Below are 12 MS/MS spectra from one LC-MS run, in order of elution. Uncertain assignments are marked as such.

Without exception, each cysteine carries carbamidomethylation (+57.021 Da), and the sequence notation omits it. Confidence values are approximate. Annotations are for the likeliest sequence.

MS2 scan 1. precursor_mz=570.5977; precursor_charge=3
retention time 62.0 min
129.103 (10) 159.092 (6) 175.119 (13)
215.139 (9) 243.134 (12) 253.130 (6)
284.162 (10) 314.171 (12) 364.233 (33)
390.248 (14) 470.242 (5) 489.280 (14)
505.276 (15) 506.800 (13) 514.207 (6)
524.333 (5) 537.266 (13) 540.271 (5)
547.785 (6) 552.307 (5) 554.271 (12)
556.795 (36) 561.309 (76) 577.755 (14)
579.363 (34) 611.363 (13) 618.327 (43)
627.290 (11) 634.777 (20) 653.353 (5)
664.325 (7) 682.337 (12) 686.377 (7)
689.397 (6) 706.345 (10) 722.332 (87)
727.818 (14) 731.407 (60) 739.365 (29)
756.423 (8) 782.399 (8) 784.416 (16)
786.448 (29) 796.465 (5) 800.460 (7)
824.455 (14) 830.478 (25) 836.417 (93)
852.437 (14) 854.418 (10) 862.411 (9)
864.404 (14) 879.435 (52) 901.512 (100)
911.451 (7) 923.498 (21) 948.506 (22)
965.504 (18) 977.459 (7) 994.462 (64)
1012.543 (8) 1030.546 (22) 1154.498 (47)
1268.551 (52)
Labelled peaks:
- 129.103: a2
- 159.092: imm W
- 175.119: y1
- 390.248: y3
- 505.276: y4
- 577.755: y9++
- 634.777: y10++
- 727.818: y11++
- 862.411: y7-NH3
- 879.435: y7
- 977.459: y8-NH3
- 994.462: y8
- 1154.498: y9
- 1268.551: y10
Matches:
1. GVVWNCDCTLDSKR (prob. 0.99)
Modifications: only the fixed ones

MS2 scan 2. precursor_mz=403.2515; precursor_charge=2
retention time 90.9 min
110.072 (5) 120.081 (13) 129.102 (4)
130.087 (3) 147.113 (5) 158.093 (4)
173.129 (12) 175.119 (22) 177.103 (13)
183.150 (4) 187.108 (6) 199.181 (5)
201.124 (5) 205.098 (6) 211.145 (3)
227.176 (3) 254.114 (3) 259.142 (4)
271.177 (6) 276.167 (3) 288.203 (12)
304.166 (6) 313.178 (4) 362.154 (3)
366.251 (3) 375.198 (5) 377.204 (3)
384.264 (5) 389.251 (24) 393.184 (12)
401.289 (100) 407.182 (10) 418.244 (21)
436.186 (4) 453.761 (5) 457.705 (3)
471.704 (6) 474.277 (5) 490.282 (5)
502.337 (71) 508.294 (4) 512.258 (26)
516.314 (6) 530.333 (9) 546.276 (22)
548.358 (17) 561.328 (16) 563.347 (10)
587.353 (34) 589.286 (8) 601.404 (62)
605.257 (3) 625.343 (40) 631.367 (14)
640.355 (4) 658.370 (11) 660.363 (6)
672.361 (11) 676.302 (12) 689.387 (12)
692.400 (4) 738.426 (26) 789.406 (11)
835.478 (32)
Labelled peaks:
- 120.081: imm F
- 158.093: y1-NH3
- 175.119: y1
- 177.103: a2
- 205.098: b2
- 259.142: y2-NH3
- 276.167: y2
- 304.166: b3
- 389.251: y3
- 502.337: y4
- 530.333: b5
- 601.404: y5
Matches:
1. GFVLITR (prob. 0.99)
Modifications: none

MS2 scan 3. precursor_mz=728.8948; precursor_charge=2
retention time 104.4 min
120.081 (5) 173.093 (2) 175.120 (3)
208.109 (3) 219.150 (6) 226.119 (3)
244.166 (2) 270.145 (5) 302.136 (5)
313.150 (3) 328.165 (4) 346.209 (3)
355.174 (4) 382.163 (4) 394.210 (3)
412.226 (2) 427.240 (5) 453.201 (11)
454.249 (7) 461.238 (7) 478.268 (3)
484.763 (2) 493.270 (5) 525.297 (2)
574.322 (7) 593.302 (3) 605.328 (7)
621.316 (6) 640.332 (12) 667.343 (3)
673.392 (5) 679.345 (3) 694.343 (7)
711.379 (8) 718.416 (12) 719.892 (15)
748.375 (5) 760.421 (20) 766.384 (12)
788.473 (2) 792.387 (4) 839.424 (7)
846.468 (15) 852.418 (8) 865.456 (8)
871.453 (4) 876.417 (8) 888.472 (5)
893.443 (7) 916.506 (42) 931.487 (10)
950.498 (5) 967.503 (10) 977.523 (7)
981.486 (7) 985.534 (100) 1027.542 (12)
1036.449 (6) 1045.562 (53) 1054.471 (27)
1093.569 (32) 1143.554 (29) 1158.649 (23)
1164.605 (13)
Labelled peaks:
- 120.081: imm F
- 208.109: b2-H2O
- 226.119: b2
- 313.150: int. PQS
- 346.209: y3
- 355.174: b3-H2O
- 454.249: b4-H2O
- 461.238: y4
- 484.763: y9-NH3++
- 493.270: y9++
- 574.322: y5
- 640.332: int. PQSVLD
- 673.392: y6
- 719.892: p-H2O++
- 760.421: y7
- 766.384: b7-H2O
- 865.456: b8-H2O
- 871.453: y8-NH3
- 888.472: y8
- 985.534: y9
- 1093.569: b10-H2O
- 1164.605: b11-H2O
Matches:
1. QPFVPQSVLDAQK (prob. 0.99)
Modifications: none

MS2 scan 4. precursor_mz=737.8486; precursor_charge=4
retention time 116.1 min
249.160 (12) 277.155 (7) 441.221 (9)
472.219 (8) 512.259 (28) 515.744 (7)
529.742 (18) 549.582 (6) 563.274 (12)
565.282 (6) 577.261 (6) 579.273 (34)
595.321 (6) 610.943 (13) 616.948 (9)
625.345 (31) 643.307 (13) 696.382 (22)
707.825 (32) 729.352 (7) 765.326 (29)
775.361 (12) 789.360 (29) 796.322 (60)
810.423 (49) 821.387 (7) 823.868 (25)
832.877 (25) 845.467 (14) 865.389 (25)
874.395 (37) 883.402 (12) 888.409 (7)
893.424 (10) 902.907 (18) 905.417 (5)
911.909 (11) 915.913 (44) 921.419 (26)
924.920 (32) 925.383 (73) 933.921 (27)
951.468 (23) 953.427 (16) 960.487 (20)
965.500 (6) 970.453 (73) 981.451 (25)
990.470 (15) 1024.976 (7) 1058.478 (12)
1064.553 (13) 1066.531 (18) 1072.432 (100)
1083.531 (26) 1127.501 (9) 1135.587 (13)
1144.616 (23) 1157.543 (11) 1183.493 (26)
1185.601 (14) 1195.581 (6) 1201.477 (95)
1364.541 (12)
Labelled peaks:
- 441.221: y3
- 512.259: y4
- 563.274: b5
- 625.345: y5
- 696.382: y6
- 775.361: b21+++
- 810.423: y7
- 823.868: b15-NH3++
- 832.877: y14++
- 874.395: b16-NH3++
- 888.409: y15-NH3++
- 924.920: b17-NH3++
- 953.427: y8-NH3
- 970.453: y8
- 981.451: b18-NH3++
- 1083.531: y9
Matches:
1. HRGPDSNGVHVQEYSTTLCNALAHER (prob. 0.90)
Modifications: only the fixed ones

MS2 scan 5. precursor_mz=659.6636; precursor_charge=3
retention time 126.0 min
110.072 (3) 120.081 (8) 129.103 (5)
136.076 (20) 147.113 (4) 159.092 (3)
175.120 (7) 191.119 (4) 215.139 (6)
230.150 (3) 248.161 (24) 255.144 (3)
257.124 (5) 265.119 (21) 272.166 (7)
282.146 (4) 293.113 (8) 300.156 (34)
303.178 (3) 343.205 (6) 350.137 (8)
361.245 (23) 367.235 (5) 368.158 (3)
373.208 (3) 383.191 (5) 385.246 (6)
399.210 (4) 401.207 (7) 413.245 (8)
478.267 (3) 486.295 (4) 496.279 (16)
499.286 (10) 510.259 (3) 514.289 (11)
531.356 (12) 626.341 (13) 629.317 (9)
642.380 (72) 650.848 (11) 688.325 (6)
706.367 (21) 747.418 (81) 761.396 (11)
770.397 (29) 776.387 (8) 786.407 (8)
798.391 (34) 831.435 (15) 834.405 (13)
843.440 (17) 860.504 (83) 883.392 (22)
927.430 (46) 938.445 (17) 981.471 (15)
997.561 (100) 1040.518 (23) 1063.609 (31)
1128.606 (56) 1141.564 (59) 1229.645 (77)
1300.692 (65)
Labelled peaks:
- 110.072: imm H
- 120.081: imm F
- 136.076: imm Y
- 175.120: y1
- 255.144: y2-NH3
- 257.124: int. QQ
- 265.119: a2
- 293.113: b2
- 343.205: y3
- 350.137: b3
- 499.286: y9++
- 650.848: y12++
- 706.367: y13-NH3++
- 747.418: y7
- 770.397: y14-NH3++
- 860.504: y8
- 997.561: y9
- 1128.606: y10
- 1229.645: y11
- 1300.692: y12
Matches:
1. YEGAQQATMHLSGFIAPR (prob. 0.99)
Modifications: none

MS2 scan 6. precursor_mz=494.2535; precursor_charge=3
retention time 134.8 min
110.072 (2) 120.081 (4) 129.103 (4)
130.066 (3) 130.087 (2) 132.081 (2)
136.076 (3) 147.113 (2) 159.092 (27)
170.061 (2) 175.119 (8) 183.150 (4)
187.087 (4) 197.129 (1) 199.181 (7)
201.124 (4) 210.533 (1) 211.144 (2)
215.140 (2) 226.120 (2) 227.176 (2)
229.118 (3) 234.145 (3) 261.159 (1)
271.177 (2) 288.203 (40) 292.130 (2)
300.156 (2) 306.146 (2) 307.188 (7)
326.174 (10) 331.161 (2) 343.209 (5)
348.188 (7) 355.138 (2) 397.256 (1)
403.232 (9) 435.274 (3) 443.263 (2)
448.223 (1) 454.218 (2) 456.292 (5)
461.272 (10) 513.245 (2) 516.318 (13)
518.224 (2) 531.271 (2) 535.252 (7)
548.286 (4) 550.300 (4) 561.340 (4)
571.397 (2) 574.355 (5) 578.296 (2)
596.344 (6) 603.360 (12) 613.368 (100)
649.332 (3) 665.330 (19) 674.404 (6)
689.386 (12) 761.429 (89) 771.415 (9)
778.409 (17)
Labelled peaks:
- 129.103: y1-H2O
- 130.087: y1-NH3
- 136.076: imm Y
- 147.113: y1
- 159.092: imm W
- 226.120: b2-H2O
- 234.145: y2
- 331.161: y3-NH3
- 348.188: y3
- 443.263: y4-H2O
- 461.272: y4
- 518.224: b4-NH3
- 535.252: b4
- 574.355: y5
- 689.386: y6
Matches:
1. DKQYWADLLNSK (prob. 0.99)
Modifications: none
Probably co-isolated: LLSAFLPAR, 2+, precursor 494.30. Ions: y1 175.119, b2 227.176, y3 343.209, y4 456.292, y5 603.360, y6 674.404, y7 761.429

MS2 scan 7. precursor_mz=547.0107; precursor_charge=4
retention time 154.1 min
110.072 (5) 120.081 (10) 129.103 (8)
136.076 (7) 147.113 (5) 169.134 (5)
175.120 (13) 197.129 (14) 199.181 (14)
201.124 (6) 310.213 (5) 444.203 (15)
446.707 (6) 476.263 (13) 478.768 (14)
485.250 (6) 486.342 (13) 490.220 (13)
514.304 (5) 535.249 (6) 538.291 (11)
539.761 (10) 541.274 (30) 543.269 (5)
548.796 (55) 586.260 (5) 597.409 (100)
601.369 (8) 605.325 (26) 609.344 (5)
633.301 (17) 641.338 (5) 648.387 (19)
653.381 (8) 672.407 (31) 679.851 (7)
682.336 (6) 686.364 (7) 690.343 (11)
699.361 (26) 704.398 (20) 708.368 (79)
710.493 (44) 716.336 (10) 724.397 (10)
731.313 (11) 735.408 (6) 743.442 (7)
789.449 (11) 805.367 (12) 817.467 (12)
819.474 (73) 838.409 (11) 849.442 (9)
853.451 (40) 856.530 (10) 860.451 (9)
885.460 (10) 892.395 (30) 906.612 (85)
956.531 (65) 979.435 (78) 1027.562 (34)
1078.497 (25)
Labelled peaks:
- 110.072: imm H
- 120.081: imm F
- 129.103: y1-H2O
- 136.076: imm Y
- 147.113: y1
- 444.203: y3
- 446.707: y7++
- 490.220: y8++
- 539.761: y9++
- 543.269: y4
- 690.343: y5
- 805.367: y6
- 892.395: y7
- 979.435: y8
- 1078.497: y9
Matches:
1. GIISYTDEEVVSSDFVHCK (prob. 0.90)
Modifications: only the fixed ones

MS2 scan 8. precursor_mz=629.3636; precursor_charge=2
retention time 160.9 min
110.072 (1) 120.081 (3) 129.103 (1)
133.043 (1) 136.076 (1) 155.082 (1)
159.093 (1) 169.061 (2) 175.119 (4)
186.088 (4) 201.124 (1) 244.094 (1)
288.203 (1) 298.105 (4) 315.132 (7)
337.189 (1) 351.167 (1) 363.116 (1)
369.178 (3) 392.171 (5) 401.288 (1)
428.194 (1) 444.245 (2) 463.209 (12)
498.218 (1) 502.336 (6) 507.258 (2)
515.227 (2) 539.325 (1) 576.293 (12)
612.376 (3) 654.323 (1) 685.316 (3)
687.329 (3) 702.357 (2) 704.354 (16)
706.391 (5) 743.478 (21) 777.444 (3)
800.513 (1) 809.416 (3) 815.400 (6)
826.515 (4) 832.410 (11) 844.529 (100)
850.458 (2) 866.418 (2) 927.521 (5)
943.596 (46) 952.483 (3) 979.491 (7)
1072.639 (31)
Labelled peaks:
- 169.061: b2-NH3
- 175.119: y1
- 186.088: b2
- 201.124: int. VT
- 244.094: int. NE
- 288.203: y2
- 298.105: b3-NH3
- 315.132: b3
- 401.288: y3
- 444.245: int. TLQT
- 498.218: b5-NH3
- 502.336: y4
- 743.478: y6
- 826.515: y7-H2O
- 844.529: y7
- 943.596: y8
- 1072.639: y9
Matches:
1. ANEVTLQTLLR (prob. 0.99)
Modifications: none
Probably co-isolated: AMCPGISSTFQQLAGCR, 3+, precursor 628.63. Ions: b3 363.116, y3 392.171, y4 463.209, y5 576.293, y6 704.354, y7 832.410

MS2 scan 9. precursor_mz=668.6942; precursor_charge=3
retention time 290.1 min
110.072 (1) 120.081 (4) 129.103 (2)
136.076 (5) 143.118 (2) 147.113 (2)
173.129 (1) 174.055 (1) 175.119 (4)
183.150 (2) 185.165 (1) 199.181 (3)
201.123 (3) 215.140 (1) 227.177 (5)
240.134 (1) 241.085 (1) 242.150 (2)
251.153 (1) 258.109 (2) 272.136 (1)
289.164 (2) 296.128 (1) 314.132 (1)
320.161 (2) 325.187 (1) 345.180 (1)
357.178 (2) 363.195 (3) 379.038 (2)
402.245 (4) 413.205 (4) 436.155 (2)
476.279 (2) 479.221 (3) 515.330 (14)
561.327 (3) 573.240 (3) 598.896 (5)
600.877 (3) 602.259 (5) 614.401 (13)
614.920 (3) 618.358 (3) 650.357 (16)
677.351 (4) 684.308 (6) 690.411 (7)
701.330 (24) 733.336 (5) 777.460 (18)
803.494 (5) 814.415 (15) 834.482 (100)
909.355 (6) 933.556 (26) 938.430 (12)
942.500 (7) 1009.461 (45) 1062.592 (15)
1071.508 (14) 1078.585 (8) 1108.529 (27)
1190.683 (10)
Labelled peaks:
- 136.076: imm Y
- 173.129: int. TV-CO
- 175.119: y1
- 199.181: int. LL-CO
- 201.123: int. TV
- 227.177: int. LL
- 242.150: int. LQ
- 258.109: int. QE
- 272.136: y2-NH3
- 289.164: y2
- 314.132: int. PDT
- 320.161: int. VGY
- 357.178: int. QEV
- 402.245: y3
- 413.205: int. PDTV
- 515.330: y4
- 602.259: b5
- 614.401: y5
- 684.308: b6-NH3
- 701.330: b6
- 777.460: y6
- 814.415: b7
- 834.482: y7
- 933.556: y8
- 1062.592: y9
- 1071.508: b9
Matches:
1. KCPDTVLQEVGYVLLNR (prob. 0.99)
Modifications: only the fixed ones

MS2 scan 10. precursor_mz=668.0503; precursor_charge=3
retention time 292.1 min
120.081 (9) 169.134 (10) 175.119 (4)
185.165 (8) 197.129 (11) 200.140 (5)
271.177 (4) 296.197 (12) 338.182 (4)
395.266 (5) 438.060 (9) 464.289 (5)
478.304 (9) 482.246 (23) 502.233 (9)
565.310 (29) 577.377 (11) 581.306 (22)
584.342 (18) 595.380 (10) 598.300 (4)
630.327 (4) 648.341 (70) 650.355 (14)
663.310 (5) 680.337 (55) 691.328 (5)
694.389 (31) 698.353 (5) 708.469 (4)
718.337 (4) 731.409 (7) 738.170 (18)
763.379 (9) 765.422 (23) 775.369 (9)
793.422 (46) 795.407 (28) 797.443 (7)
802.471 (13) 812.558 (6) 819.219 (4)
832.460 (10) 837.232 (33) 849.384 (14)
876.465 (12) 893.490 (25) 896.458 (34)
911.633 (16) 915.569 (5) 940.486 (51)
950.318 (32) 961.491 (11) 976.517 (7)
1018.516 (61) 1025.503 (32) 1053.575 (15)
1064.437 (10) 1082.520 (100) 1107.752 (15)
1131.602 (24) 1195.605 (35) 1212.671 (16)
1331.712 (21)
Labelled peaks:
- 120.081: imm F
- 185.165: a2
- 296.197: int. VPV
- 395.266: int. VPVV
- 502.233: int. PEM[Oxidation]K
- 584.342: y5-CH4SO
- 595.380: int. PVVVSL
- 598.300: y10++
- 630.327: y5-H2O
- 648.341: y5
- 698.353: y12++
- 731.409: y6-CH4SO
- 795.407: y6
- 797.443: y14++
- 832.460: y7-CH4SO
- 896.458: y7
- 1018.516: y9-CH4SO
- 1025.503: y8
- 1082.520: y9
- 1131.602: y10-CH4SO
- 1195.605: y10
Matches:
1. LVPVVVSLLGETFPEM[Oxidation]KK (prob. 0.90)
Modifications: oxidation on M16

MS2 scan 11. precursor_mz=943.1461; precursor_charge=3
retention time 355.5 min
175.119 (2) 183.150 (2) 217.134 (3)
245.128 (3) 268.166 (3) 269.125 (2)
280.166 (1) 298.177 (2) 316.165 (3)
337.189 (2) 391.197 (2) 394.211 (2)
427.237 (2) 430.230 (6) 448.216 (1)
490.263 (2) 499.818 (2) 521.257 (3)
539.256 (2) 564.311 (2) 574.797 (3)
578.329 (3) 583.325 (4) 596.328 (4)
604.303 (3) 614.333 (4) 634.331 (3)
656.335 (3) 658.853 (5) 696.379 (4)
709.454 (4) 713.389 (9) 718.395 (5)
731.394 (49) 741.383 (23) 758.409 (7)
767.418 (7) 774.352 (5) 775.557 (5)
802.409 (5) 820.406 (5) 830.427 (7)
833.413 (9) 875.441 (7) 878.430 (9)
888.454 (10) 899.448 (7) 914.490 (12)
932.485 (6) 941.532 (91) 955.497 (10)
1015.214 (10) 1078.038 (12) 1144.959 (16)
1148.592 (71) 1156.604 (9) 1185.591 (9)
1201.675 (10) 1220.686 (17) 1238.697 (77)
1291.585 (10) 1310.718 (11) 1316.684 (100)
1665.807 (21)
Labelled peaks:
- 175.119: y1
- 268.166: int. GPL
- 574.797: y10++
- 656.335: b7-H2O
- 658.853: y12++
- 696.379: y6
- 767.418: y7
- 914.490: y8
- 1148.592: y10
- 1316.684: y12
Matches:
1. YSGPLGVASAFLSSSSPAPHFAFFGAVR (prob. 0.60)
Probably co-isolated: VYQATWAALPGLPFAPSLPLPLSETGK, 3+, precursor 942.19. Ions: b3 391.197, y5 521.257, y7 731.394, y9 941.532, y12 1238.697

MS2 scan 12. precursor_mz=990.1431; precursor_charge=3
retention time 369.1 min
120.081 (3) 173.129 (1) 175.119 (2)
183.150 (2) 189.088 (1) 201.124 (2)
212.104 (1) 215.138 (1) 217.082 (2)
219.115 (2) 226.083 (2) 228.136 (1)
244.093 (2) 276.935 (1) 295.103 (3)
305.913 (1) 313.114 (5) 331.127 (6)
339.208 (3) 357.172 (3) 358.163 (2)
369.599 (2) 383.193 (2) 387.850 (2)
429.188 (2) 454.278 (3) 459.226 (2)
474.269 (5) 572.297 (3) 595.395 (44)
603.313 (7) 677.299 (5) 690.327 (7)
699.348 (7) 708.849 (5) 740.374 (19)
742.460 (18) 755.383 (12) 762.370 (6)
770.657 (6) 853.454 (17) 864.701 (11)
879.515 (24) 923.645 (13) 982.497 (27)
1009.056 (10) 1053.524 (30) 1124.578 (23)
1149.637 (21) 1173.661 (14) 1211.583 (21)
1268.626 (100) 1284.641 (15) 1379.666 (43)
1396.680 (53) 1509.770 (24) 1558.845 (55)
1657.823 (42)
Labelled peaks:
- 120.081: imm F
- 173.129: int. SL-CO
- 175.119: y1
- 189.088: int. ES-CO
- 201.124: int. SL
- 217.082: int. ES
- 219.115: int. AF
- 226.083: b2-H2O
- 244.093: b2
- 313.114: b3-H2O
- 331.127: b3
- 474.269: y4
- 603.313: y5
- 690.327: y13-NH3++
- 740.374: y6
- 755.383: y14++
- 853.454: y7
- 982.497: y8
- 1053.524: y9
- 1124.578: y10
- 1211.583: y11
- 1268.626: y12
- 1379.666: y13-NH3
- 1396.680: y13
- 1509.770: y14
Matches:
1. ENSFSAFAESLEFLQGSAAELHEAVER (prob. 0.99)
Modifications: none

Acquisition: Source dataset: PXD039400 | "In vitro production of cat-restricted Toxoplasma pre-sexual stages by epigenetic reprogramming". Species in the dataset: Homo sapiens and Toxoplasma gondii RH. Sample conditions: strain: RH AP2XII-1 mAID / AP2XI-2 mAID; material: infected human foreskin fibroblast cells; genotype: AP2XII-1 and AP2XI-2 conditional double knockdown (auxin-inducible degron); treatment: indole-3-acetic acid (AP2 depletion); time: 48 h; medium: DMEM with 10% fetal bovine serum. Enzymatic digestion was performed using trypsin. The data come from Q Exactive HF.